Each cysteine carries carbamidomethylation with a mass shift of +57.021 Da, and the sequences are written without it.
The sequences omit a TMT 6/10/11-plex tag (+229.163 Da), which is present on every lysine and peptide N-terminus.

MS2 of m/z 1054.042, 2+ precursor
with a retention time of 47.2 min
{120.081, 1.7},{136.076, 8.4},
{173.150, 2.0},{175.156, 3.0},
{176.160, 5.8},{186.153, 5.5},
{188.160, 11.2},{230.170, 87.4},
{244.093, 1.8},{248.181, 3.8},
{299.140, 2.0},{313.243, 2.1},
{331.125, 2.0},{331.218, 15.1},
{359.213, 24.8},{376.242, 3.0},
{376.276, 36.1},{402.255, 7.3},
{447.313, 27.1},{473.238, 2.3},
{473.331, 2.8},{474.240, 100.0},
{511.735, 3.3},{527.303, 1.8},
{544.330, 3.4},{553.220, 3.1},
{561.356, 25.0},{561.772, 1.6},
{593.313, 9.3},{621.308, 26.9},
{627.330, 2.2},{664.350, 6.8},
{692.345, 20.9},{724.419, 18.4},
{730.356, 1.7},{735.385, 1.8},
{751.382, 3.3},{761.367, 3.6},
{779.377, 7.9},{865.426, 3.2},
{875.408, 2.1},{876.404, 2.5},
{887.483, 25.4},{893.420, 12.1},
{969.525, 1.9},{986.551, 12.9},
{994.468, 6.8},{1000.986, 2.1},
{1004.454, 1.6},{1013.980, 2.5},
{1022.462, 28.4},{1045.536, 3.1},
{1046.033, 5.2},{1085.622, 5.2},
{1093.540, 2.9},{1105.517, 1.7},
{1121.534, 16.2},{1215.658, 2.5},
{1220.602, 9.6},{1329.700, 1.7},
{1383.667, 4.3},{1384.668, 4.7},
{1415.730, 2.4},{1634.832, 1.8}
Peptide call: EDFASNEVVYYNAK, 0.99
Modified residues: only the fixed ones; Calculated mass: 2106.0675 Da; Cleavages seen: 13 of 13; Source protein: Voltage-dependent calcium channel subunit alpha-2/delta-1 (Cacna2d1, O08532); Position in protein: 115-128; Taxon: Mus musculus; Residues the ladder does not order: none
Peak labels: y1 (376.28) | y2 (447.31) | y3 (561.36) | y4 (724.42) | y5 (887.48) | y6 (986.55) | y7 (1085.62) | y10 (1415.73) | b1 (359.21) | b2 (474.24) | b3 (621.31) | b4 (692.35) | b5 (779.38) | b6 (893.42) | b7 (1022.46) | b8 (1121.53) | b9 (1220.60) | b10 (1383.67) | y3-NH3 (544.33) | y6-NH3 (969.53) | b5-H2O (761.37) | b6-H2O (875.41) | b7-H2O (1004.45) | a1 (331.22) | a3 (593.31) | a4 (664.35) | a5 (751.38) | a6 (865.43) | a7 (994.47) | a8 (1093.54) | parent-NH3++ (1045.54) | internal NE (244.09) | internal SNE (331.13) | imm(F) (120.08) | imm(Y) (136.08) | whole tag (230.17) | parent-NH3++ isotope (1046.03) | b10 isotope (1384.67)

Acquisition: This sample is of Mus musculus origin. Experimental condition: strain: C57BL/6 background; material: tibialis anterior muscle; health: mixed: healthy and Duchenne muscular dystrophy models; time: 16 weeks of age; multiplexed genotypes: wild type, mdx, mdx52 (3 mice each); fraction: IEF fraction 21. Cleavage enzyme: trypsin. Fragmentation by HCD; spectra measured on Q Exactive.